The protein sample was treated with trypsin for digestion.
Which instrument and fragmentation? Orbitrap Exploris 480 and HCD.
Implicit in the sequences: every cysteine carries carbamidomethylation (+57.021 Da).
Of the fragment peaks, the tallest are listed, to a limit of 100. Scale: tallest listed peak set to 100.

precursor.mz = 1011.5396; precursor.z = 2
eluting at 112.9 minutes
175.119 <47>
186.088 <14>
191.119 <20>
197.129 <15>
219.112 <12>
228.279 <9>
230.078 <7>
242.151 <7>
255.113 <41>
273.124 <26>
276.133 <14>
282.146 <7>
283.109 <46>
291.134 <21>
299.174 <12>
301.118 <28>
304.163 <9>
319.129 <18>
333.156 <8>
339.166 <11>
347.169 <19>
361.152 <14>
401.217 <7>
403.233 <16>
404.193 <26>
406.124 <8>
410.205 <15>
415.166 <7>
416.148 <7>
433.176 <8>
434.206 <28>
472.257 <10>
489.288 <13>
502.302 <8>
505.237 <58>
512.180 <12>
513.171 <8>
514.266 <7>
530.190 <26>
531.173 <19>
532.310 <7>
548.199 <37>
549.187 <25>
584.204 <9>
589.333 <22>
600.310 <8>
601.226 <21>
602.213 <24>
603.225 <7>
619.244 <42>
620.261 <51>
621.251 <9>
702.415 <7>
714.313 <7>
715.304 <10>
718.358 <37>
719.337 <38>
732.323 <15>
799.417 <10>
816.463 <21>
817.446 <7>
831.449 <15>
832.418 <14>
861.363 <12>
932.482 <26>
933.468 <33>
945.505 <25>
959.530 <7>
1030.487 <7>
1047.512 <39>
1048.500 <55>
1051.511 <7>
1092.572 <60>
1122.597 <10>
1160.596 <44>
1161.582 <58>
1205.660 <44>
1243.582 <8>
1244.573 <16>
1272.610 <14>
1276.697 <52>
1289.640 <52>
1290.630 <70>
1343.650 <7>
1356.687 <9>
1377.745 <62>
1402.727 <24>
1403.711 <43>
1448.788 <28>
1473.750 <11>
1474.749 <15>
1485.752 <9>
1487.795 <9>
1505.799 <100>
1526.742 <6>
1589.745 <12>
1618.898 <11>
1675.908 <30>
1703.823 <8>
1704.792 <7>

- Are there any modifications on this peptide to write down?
  The answer is no.

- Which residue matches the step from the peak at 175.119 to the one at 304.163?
  Here the gap is 129.044, a match for glutamate (E) with its residue mass of 129.043.

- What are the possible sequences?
  AFQGLGATALFENISVVER [confident]

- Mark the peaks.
  175.119 = y1, 304.163 = y2, 403.233 = y3, 502.302 = y4, 589.333 = y5, 702.415 = y6, 816.463 = y7, 945.505 = y8, 1092.572 = y9, 1205.660 = y10, 1276.697 = y11, 1377.745 = y12, 1448.788 = y13, 1505.799 = y14, 1618.898 = y15, 1675.908 = y16, 219.112 = b2, 347.169 = b3, 404.193 = b4, 1487.795 = y14-18, 799.417 = b9-18, 191.119 = a2, 242.151 = LGA internal, 299.174 = QGL internal, 333.156 = FQG internal